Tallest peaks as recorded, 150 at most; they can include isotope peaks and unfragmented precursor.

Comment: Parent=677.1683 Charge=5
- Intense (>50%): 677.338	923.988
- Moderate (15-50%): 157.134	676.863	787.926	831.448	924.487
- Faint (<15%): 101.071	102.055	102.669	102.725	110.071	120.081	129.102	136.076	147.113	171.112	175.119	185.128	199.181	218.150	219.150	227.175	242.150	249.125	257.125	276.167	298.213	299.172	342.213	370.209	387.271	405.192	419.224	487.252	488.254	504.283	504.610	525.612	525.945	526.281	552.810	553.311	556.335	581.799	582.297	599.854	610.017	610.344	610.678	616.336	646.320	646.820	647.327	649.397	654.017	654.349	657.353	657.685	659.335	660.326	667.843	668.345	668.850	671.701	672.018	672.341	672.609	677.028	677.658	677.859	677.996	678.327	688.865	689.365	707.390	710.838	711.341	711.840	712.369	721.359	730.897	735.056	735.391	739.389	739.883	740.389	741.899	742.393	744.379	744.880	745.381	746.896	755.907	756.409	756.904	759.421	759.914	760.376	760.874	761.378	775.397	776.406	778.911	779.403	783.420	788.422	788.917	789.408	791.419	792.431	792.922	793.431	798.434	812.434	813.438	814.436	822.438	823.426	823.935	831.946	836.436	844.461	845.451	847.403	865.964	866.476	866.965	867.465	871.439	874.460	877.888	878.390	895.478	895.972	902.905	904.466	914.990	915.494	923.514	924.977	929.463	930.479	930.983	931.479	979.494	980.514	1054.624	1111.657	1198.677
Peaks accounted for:
Q immonium: 101.071
E immonium: 102.055
y1-H2O: 129.102
Y immonium: 136.076
y1: 147.113
a2: 157.134
b2: 185.128
b3: 298.213
y4: 419.224
y15^3: 525.612
y15^3 isotope: 525.945
y15^3 2nd isotope: 526.281
y13^2: 688.865
y13^2 isotope: 689.365
y14-CH4SO^2: 707.390
y14^2: 739.389
y15-H2O^2: 778.911
y15-NH3^2: 779.403
b14^2: 812.434
y16^2: 823.426
y16^2 isotope: 823.935
y9-CH4SO: 915.494
y9: 979.494
Shortlist: {"IALIEYKDGEKSYILAPTGLQVGM(+15.99)KVESGQK": "90%"}
Modifications: oxidation on M24
Formula: C151H249N37O48S
Calculated mass: 3380.7901 Da
Precursor error: +4.4 ppm
Matched intensity: 14%
Taxon: Akkermansia muciniphila
Neutral mass: 3380.805 Da
Residues the ladder does not order: I1-A2, I4-I14, G19-V22, G23-E27, S28-Q30
Probable co-eluting peptide: ALGGASGGYVSGPKEVVDVLR, 3+, precursor 677.70. Ions: y1 175.119, b3 242.150, b4 299.172, b5 370.209, y3 387.271, y9 1054.624, y11 1198.677

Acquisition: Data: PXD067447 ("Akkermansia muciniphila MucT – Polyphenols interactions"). organism=Akkermansia muciniphila ATCC BAA-835. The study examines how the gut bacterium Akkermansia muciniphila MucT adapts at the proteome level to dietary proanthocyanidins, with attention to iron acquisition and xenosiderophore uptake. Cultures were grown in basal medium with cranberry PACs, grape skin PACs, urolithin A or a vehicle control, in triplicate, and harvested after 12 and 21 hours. Experimental condition: strain: MucT (ATCC BAA-835); material: cells; medium: basal medium; treatment: vehicle control; time: 12 h. The protease used was trypsin. Spectra were acquired by HCD fragmentation; the instrument was Orbitrap Exploris 480.